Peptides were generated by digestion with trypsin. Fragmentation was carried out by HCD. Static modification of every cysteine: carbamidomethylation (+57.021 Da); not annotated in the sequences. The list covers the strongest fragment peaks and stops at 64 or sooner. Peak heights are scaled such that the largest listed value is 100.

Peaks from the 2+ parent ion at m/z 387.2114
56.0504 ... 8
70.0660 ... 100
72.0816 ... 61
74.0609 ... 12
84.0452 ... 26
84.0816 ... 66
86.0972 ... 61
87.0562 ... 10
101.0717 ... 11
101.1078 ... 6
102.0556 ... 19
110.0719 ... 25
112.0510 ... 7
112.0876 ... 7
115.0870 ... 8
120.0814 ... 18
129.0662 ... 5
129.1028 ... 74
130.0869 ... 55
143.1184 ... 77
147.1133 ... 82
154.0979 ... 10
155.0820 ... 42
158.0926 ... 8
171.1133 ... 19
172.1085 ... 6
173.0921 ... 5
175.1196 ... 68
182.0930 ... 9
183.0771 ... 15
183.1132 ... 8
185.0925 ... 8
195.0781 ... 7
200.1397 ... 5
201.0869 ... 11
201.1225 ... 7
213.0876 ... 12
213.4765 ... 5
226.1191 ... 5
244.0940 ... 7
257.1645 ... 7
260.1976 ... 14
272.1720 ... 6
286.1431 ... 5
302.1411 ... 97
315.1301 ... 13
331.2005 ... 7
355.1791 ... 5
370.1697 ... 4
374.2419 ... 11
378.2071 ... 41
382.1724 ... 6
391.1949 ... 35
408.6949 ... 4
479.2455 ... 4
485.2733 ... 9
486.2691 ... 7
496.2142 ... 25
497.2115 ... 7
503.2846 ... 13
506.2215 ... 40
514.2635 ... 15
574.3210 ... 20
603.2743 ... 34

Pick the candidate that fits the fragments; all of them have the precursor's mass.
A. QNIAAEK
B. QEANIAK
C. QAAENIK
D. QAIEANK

C (QAAENIK). How many b and y ions match? 1 for A, 1 for B, 5 for C and 2 for D.

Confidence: high
Assigned peaks: 84.05 -> E-H2O immonium; 84.08 -> K-NH3 immonium; 86.10 -> L/I immonium; 87.06 -> N immonium; 101.07 -> a1; 101.11 -> K immonium; 102.06 -> E immonium; 129.10 -> y1-H2O; 130.09 -> y1-NH3; 147.11 -> y1; 172.11 -> a2; 182.09 -> b2-H2O; 183.08 -> b2-NH3; 260.20 -> y2; 315.13 -> internal AEN; 374.24 -> y3; 378.21 -> parent-H2O 2+; 382.17 -> b4-H2O; 485.27 -> y4-H2O; 496.21 -> b5-H2O; 503.28 -> y4; 574.32 -> y5